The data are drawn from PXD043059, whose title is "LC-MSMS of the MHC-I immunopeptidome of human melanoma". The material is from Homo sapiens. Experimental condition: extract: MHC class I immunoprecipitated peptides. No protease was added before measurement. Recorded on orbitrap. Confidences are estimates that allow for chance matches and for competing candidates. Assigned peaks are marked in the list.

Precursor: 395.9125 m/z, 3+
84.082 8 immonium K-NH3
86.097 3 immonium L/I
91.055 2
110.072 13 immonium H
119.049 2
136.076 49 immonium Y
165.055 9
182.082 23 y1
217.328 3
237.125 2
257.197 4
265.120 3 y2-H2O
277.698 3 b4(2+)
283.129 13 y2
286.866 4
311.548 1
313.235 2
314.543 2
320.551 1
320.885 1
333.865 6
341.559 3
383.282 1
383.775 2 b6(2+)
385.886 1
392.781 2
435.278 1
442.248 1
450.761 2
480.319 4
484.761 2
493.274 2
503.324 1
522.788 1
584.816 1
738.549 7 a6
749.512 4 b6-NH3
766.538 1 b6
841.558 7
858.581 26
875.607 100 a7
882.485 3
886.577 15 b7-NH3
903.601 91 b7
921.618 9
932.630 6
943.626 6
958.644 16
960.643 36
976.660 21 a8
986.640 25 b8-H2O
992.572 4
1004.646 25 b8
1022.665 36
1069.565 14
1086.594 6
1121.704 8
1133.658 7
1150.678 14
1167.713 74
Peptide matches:
* KIRRVLHTY, near certain
Mods: none
Chemical formula: C54H92N18O12
Monoisotopic mass: 1184.7142 Da
Mass error: +1.2 ppm
Backbone bonds with an ion: 4 of 8
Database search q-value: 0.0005
Species: Homo sapiens
Observed mass: 1184.716 Da